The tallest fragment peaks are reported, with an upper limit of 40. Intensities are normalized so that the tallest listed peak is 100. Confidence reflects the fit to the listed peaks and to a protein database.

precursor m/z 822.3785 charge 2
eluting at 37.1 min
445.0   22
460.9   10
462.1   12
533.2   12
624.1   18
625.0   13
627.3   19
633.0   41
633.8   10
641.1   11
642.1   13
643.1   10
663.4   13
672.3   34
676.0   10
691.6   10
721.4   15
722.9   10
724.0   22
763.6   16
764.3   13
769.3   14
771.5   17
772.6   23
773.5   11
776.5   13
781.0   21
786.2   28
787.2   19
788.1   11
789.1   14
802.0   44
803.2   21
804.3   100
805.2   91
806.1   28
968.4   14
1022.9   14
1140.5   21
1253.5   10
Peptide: VC[Carbamidomethyl]MLGDAQHVEEAGK
Posterior probability: 85%
Next best: something unlisted [15%]
Modifications: carbamidomethylation on C2
Chemical formula: C67H110N20O24S2
Precursor mass error: -1.1 ppm
Share of listed intensity explained: 12%
Residues the ladder does not order: V1-M3, G5-D6, A7-Q8, H9-K15
Peak annotations: y5 or a5 (533.2) | y12++ (627.3) | b6 (676.0) | y7 (769.3) | y9 (968.4) | y11 (1140.5) | y12 (1253.5)

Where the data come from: Digestion was done with trypsin. The experiment used CID for fragmentation. Expect fragment mass errors of up to 0.5 m/z.